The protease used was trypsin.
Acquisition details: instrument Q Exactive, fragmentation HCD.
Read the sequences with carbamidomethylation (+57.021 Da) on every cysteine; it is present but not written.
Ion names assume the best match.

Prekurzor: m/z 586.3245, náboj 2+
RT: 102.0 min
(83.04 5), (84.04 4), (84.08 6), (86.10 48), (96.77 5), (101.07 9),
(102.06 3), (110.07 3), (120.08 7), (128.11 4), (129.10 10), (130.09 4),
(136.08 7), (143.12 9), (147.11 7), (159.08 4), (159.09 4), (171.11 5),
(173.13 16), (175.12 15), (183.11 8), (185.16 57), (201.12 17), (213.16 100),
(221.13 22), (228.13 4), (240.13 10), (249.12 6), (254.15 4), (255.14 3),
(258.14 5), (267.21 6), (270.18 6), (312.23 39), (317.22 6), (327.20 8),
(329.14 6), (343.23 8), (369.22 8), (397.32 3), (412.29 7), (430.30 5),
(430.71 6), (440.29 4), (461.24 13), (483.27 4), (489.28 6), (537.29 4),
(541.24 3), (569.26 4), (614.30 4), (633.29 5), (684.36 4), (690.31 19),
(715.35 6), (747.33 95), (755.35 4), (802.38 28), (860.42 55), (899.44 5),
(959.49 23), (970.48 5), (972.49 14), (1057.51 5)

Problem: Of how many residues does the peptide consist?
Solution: Residues: 13.

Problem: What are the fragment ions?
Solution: {"y1 +R": 175.12, "y5": 461.24, "y7 +GD": 633.29, "y8 +G": 690.31, "y9 +G": 747.33, "y10 +I": 860.42, "y10^2": 430.71, "y11 +V": 959.49, "b2 +VL": 213.16, "b3 +V": 312.23, "a2": 185.16, "internal-IG-28": 143.12, "internal-GT": 159.08, "internal-IG": 171.11, "internal-IGG": 228.13, "internal-VIG": 270.18, "internal-VIGG": 327.20, "L/I immonium": 86.10}

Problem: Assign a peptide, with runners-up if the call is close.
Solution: VLVIGGGDGGTAR (near certain)
Further peaks fit a co-eluting peptide: VTGISTMNPPR, 2+, precursor 586.81. Ions: b2 201.12, b3 258.14, y4 483.27, y6 715.35, y7 802.38, y9 972.49